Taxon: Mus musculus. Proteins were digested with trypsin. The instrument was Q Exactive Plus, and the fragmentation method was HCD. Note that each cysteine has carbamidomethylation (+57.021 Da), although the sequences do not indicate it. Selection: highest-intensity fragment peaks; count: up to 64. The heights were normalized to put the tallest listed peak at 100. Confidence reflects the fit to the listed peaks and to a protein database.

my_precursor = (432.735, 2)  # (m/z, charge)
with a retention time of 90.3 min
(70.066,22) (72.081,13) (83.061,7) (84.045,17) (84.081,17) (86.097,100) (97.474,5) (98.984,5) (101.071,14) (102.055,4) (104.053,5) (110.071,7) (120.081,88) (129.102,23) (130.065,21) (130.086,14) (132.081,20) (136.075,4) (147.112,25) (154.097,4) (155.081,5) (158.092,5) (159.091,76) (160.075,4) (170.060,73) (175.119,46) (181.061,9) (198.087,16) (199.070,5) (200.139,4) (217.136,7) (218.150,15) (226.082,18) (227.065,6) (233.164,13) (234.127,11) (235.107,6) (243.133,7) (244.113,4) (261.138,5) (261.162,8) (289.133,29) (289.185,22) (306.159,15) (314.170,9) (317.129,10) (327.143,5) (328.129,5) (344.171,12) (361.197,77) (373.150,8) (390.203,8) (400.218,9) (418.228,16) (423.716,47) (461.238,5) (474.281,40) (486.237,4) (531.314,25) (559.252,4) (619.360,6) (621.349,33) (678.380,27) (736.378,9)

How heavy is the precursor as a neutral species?
863.455 Da, the result of (m/z minus 1.00728) times 2.

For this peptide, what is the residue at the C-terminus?
K (lysine).

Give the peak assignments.
| m/z | ion |
|---|---|
| 147.112 | y1+ |
| 218.150 | y2+ |
| 289.185 | y3+ |
| 418.228 | y4+ |
| 531.314 | y5+ |
| 678.380 | y6+ |
| 129.102 | y1-H2O+ |
| 130.086 | y1-NH3+ |
| 200.139 | y2-H2O+ |
| 400.218 | y4-H2O+ |
| 306.159 | a2+ |
| 314.170 | LEA internal |
| 390.203 | FLE internal |
| 461.238 | FLEA internal |
| 84.045 | E-H2O immonium |
| 84.081 | K-NH3 immonium |
| 86.097 | L/I immonium |
| 102.055 | E immonium |
| 120.081 | F immonium |
| 159.091 | W immonium |

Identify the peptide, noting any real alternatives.
1) WFLEAAK - very high

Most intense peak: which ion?
The annotation at m/z 86.097 is L/I immonium, which stands for the immonium ion of leucine or isoleucine.